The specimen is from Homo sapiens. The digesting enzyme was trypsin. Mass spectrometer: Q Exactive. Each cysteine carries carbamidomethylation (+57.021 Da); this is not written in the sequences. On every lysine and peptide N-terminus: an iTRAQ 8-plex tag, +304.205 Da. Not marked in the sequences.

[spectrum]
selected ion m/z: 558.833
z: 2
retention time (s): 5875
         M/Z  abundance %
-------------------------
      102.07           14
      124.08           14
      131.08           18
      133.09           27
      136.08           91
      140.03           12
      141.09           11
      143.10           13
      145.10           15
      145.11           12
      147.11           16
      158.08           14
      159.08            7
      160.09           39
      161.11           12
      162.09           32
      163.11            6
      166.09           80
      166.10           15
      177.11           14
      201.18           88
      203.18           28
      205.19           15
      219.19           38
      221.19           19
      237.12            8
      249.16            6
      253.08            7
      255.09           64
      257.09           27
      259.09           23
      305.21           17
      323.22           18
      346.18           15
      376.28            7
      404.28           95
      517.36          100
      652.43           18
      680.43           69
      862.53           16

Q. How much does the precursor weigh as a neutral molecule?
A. Multiplying (m/z − 1.00728) by 2 gives a neutral mass of 1115.651 Da.

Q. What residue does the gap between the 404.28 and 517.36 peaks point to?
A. The gap comes to 113.08. The residue that fits is leucine or isoleucine (L/I), residue mass 113.08.

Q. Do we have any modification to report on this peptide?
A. None.

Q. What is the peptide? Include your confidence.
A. {"VLYLSAF": 0.95}

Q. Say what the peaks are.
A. 131.08: int(SA-CO), 136.08: Imm-Y, 159.08: int(SA), 166.09: y1, 237.12: y2, 305.21: intact tag, 376.28: a1, 404.28: b1, 517.36: b2, 652.43: a3, 680.43: b3, 862.53: b5-H2O

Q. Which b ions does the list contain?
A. b1, b2 and b3.

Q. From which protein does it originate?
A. Thy-1 membrane glycoprotein (THY1, P04216), residues 88 to 94.

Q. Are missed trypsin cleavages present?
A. No.

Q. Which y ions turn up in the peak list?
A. y1 and y2.